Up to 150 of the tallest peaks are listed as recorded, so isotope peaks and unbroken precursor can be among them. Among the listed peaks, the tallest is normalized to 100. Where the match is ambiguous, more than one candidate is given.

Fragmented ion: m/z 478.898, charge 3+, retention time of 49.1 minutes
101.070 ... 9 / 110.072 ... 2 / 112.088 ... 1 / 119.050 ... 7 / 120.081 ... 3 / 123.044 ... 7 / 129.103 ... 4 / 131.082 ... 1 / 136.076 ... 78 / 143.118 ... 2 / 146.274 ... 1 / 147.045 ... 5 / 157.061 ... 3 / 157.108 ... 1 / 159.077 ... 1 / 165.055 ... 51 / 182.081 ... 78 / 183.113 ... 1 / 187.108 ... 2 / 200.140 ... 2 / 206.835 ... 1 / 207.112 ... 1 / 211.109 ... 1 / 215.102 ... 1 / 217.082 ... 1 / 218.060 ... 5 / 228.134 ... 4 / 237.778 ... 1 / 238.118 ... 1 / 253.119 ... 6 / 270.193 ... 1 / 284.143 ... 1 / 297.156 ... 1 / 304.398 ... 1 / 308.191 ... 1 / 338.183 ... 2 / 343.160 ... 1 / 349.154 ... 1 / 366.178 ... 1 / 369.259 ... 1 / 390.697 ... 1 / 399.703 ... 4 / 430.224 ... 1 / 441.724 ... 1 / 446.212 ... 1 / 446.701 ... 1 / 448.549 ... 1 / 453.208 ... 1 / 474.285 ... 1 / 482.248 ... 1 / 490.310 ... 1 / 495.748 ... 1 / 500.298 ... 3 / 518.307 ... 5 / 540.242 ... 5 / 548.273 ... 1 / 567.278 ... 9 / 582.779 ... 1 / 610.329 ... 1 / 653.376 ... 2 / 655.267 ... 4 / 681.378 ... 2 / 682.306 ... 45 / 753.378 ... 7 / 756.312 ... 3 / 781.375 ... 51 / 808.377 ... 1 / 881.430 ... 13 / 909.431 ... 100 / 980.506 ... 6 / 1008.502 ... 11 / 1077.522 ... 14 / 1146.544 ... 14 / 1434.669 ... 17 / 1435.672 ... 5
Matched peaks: imm(Q) 101.070, imm(H) 110.072, imm(R-NH3) 112.088, int SA-CO 131.082, imm(Y) 136.076, int SA 159.077, y1+ 182.081, int VS 187.108, int VQ-CO 200.140, int DV 215.102, int VQ 228.134, y2+ 253.119, b4++ 284.143, int DVQ 343.160, b3+ 430.224, b7-H2O++ 446.212, b8-H2O++ 495.748, b9++ 548.273, b4+ 567.278, b10-H2O++ 582.779, b5+ 682.306, y7+ 753.378, b6+ 781.375, b7+ 909.431, a8+ 980.506, b8+ 1008.502, b9-H2O+ 1077.522, p+ 1434.669, p+ 13C 1435.672
Sequence: RSWHDVQVSSAY, 99%
PTMs: none
Theoretical neutral mass: 1433.6688 Da
Cleavages seen: 9 of 11
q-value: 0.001
Taxon: Homo sapiens
Probably co-isolated: RIFTYTDSDRY/3 at m/z 479.57, with b2+ 270.193, y2+ 338.183, y3+ 453.208, b4+ 518.307, y4+ 540.242, y5+ 655.267, y6+ 756.312

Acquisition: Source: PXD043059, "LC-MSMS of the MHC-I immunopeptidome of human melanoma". The sample derives from Homo sapiens. Protease: none. Mass spectrometer: orbitrap.